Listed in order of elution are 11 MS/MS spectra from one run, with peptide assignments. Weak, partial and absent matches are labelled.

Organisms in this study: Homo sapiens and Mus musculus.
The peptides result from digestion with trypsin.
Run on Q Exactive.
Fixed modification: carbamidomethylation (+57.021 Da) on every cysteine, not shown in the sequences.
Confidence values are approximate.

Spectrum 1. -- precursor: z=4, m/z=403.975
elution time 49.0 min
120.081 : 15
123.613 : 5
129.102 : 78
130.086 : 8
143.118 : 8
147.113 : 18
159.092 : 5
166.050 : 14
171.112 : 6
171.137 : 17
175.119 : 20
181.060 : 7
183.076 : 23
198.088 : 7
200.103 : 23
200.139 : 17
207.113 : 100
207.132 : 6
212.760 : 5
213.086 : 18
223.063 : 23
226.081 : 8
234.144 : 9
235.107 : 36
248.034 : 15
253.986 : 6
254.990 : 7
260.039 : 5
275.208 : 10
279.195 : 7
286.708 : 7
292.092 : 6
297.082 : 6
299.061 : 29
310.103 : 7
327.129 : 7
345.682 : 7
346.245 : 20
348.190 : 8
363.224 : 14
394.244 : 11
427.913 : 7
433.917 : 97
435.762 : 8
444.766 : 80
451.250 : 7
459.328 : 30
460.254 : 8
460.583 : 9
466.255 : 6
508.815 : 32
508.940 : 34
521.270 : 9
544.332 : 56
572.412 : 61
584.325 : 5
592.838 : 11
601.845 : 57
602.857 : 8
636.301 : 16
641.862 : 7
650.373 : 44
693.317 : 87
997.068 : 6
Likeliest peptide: AQNPDAKTTELIRR (high, 99%)
Annotation: [(175.119, "y1"), (279.195, "y4^2"), (394.244, "y6^2"), (444.766, "y7^2"), (508.815, "y8^2"), (544.332, "y9^2"), (363.224, "y9^3"), (601.845, "y10^2"), (650.373, "y11^2"), (433.917, "y11^3"), (200.103, "b2"), (435.762, "y7-H2O^2"), (592.838, "y10-H2O^2"), (641.862, "y11-NH3^2"), (183.076, "b2-NH3"), (327.129, "int(NPD)")]

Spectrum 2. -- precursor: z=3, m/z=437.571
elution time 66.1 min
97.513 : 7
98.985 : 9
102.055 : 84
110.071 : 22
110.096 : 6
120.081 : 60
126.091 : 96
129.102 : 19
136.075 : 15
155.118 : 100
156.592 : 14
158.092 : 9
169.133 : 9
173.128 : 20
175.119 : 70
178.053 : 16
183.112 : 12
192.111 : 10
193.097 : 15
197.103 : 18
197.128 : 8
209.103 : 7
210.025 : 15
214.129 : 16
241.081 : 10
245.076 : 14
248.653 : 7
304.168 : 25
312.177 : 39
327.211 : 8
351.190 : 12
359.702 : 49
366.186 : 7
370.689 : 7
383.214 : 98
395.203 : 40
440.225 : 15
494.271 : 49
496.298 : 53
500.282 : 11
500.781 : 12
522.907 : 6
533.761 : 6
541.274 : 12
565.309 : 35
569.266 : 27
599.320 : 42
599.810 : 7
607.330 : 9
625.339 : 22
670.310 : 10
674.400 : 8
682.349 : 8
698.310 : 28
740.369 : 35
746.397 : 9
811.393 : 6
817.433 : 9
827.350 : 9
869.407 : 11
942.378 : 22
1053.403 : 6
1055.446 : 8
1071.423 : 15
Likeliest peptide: LTRNNFAVGYR (high, 99%)
Annotation: [(175.119, "y1"), (395.203, "y3"), (494.271, "y4"), (565.309, "y5"), (599.320, "b5"), (746.397, "b6"), (817.433, "b7"), (158.092, "y1-NH3"), (197.128, "b2-H2O"), (120.081, "imm. F"), (136.075, "imm. Y")]

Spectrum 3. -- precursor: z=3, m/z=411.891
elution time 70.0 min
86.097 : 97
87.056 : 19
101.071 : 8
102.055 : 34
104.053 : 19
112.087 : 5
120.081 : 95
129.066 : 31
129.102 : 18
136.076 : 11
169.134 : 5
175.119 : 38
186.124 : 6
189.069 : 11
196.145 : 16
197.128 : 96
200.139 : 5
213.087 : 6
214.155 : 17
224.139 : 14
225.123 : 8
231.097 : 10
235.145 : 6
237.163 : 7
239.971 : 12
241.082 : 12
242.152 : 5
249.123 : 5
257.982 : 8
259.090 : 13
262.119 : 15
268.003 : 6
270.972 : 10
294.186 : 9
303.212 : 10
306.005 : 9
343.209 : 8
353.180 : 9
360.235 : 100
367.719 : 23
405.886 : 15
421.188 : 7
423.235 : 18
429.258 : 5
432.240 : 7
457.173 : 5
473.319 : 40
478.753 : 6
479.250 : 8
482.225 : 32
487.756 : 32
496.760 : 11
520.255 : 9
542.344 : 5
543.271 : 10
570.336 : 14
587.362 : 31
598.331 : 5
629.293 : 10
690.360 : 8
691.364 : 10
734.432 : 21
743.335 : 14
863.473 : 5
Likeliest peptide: QIEEFNIGKR (high, 99%)
Annotation: [(175.119, "y1"), (303.212, "y2"), (360.235, "y3"), (473.319, "y4"), (237.163, "y4^2"), (587.362, "y5"), (294.186, "y5^2"), (734.432, "y6"), (367.719, "y6^2"), (863.473, "y7"), (432.240, "y7^2"), (496.760, "y8^2"), (242.152, "b2"), (343.209, "y3-NH3"), (570.336, "y5-NH3"), (423.235, "y7-H2O^2"), (487.756, "y8-H2O^2"), (224.139, "b2-H2O"), (225.123, "b2-NH3"), (353.180, "b3-H2O"), (482.225, "b4-H2O"), (629.293, "b5-H2O"), (743.335, "b6-H2O"), (101.071, "a1"), (214.155, "a2"), (405.886, "precursor-H2O^3"), (186.124, "int(GK)"), (231.097, "int(EE-CO)"), (241.082, "int(EE-H2O)"), (259.090, "int(EE)"), (262.119, "int(FN)"), (86.097, "imm. L/I"), (87.056, "imm. N"), (102.055, "imm. E"), (112.087, "imm. R-NH3"), (120.081, "imm. F")]

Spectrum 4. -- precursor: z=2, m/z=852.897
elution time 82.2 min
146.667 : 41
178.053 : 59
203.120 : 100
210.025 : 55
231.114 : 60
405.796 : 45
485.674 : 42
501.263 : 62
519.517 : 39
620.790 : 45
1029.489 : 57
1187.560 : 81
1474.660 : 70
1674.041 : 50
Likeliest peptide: MVSEAGTGFCFNTKR (low, 60%)
Annotation: [(1029.489, "y8"), (1187.560, "y10"), (1474.660, "y13"), (231.114, "b2"), (620.790, "y11-H2O^2"), (203.120, "a2")]

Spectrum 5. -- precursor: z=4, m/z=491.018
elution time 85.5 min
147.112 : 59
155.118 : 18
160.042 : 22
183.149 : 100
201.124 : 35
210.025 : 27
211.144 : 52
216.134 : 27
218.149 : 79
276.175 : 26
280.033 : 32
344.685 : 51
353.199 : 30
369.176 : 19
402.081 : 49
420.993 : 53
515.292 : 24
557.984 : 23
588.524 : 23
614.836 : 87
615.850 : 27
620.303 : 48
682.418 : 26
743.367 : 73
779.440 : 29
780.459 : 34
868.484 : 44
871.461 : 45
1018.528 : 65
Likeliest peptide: FSKEQLPIFKAQNPDAK (fairly high, 90%)
Annotation: [(147.112, "y1"), (218.149, "y2"), (743.367, "y7"), (871.461, "y8"), (1018.528, "y9"), (614.836, "y11^2"), (620.303, "b5"), (201.124, "y2-NH3"), (183.149, "int(LP-CO)"), (211.144, "int(LP)"), (216.134, "int(SK)")]

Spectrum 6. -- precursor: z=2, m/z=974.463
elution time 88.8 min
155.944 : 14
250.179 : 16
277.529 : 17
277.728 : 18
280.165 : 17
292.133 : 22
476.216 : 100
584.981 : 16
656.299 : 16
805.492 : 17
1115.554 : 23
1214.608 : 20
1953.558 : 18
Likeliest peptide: CVKAVTEGAQAVEEPSIC (low, 60%)
Annotation: [(292.133, "y2"), (476.216, "y4"), (1115.554, "b11"), (1214.608, "b12")]

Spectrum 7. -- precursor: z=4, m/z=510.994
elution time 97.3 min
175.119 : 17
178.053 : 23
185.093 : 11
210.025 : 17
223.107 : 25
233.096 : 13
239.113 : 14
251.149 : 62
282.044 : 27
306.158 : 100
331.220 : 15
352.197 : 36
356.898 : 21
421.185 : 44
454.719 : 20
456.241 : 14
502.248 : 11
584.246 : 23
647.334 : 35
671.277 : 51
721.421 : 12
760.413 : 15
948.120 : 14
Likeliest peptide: IHTPMEYKGELASYDMR (fairly high, 90%)
Annotation: [(175.119, "y1"), (306.158, "y2"), (421.185, "y3"), (584.246, "y4"), (671.277, "y5"), (251.149, "b2"), (352.197, "b3"), (239.113, "int(HT)")]

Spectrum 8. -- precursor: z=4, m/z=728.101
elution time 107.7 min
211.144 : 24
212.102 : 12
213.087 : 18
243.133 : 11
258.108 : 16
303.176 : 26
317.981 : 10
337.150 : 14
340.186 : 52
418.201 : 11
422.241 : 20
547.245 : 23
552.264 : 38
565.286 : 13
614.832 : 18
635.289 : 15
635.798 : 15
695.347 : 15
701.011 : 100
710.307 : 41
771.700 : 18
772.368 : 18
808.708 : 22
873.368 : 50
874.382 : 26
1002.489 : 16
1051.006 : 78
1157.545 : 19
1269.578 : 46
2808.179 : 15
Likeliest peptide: EGAPIEPDPPVSHWKPEAVYYEDGAR (fairly high, 90%)
Annotation: [(303.176, "y3"), (418.201, "y4"), (547.245, "y5"), (710.307, "y6"), (873.368, "y7"), (1269.578, "y11"), (635.289, "y11^2"), (1002.489, "y17^2"), (1051.006, "y18^2"), (701.011, "y18^3"), (771.700, "y20^3"), (258.108, "b3"), (337.150, "b4-H2O"), (211.144, "int(PI)"), (213.087, "int(PD)"), (243.133, "int(IE)"), (340.186, "int(PIE)"), (552.264, "int(PIEPD)")]

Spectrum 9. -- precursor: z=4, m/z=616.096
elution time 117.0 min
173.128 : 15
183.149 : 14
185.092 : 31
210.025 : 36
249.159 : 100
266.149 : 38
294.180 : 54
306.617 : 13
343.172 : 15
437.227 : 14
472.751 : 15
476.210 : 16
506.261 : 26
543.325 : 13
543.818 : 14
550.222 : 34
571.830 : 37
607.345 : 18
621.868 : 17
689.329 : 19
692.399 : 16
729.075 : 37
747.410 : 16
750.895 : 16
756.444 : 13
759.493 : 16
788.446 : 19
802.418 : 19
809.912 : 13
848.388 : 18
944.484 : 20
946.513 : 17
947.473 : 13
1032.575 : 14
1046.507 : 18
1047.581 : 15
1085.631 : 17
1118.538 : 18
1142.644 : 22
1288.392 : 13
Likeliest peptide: YIYNRSPAIAAVGPIKQLPDFK (fairly high, 90%)
Annotation: [(294.180, "y2"), (506.261, "y4"), (747.410, "y6"), (1085.631, "y9"), (543.325, "y9^2"), (1142.644, "y10"), (571.830, "y10^2"), (692.399, "y13^2"), (729.075, "y20^3"), (947.473, "b8-H2O"), (249.159, "a2")]

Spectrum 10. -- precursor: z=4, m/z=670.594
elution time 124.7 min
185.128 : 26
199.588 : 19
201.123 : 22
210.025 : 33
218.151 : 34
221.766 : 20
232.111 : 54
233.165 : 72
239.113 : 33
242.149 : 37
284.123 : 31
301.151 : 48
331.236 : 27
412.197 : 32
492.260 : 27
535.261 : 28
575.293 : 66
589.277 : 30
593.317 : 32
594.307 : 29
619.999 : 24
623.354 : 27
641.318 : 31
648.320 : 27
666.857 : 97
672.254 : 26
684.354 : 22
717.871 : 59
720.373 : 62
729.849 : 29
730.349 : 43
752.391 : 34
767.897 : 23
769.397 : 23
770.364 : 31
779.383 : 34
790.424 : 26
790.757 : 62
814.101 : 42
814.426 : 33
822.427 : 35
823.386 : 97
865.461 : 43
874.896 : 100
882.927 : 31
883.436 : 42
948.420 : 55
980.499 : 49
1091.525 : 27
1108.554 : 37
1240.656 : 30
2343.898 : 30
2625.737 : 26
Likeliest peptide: KGDPHEMKITSAYLQDIENAYKK (fairly high, 90%)
Annotation: [(623.354, "y5"), (752.391, "y6"), (865.461, "y7"), (980.499, "y8"), (1108.554, "y9"), (822.427, "y14^2"), (301.151, "b3"), (535.261, "b5"), (648.320, "b12^2"), (729.849, "b13^2"), (1091.525, "y9-NH3"), (684.354, "y11-NH3^2"), (284.123, "b3-NH3"), (730.349, "b13^2 13C")]

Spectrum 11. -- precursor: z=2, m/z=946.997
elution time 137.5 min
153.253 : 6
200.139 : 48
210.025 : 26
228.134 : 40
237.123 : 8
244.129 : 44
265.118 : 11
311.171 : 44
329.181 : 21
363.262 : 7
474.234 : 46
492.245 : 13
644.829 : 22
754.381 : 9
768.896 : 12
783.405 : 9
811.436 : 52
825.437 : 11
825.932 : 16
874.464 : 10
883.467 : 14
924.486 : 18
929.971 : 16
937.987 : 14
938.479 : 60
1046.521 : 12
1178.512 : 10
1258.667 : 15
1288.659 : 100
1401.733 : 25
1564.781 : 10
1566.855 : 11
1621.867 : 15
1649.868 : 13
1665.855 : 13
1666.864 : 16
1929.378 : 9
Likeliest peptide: INYTINIM[Oxidation]ELKTNGPR (fairly high, 85%)
Annotation: [(1288.659, "y11"), (644.829, "y11^2"), (1401.733, "y12"), (1665.855, "y14"), (228.134, "b2"), (492.245, "b4"), (1564.781, "b13"), (474.234, "b4-H2O"), (200.139, "a2"), (937.987, "precursor-H2O^2"), (938.479, "precursor-NH3^2"), (237.123, "int(YT-CO)"), (265.118, "int(YT)"), (311.171, "int(TIN-H2O)"), (329.181, "int(TIN)"), (1666.864, "y14 13C")]